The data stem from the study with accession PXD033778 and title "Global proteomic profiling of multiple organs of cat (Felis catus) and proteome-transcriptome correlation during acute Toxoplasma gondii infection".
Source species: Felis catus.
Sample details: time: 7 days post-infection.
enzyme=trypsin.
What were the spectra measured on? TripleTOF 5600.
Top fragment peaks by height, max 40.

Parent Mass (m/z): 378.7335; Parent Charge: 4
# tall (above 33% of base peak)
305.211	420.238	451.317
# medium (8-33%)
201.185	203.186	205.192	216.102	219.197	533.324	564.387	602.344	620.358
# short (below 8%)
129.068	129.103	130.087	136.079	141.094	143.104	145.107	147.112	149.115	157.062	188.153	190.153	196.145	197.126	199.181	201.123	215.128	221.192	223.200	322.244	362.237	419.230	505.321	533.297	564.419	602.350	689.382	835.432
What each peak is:
451.317: y1 +K(+304.21)
420.238: b1 +(+304.21)-D
533.324: b2 +L
620.358: b3 +S
835.432: b5 +SQ
602.344: b3-H2O
689.382: b4-H2O
505.321: a2
201.123: internal LS
305.211: tag ion
Rank 1: (+304.21)-DLSSQLLK(+304.21) (prob. 99%)
Formula: C53[13C]14H118N16[15N]2O20; Monoisotopic mass: 1510.9180 Da; Error: -8.7 ppm; Intensity explained: 55%; Bonds covered: 5 of 7; Source protein: AAA+ ATPase domain-containing protein (DYNC1H1, A0ABI7XU61); Protein positions: 387-394; Protein's organism: Felis catus; Precursor neutral mass: 1510.905 Da; Residues whose order the peaks leave open: S4-Q5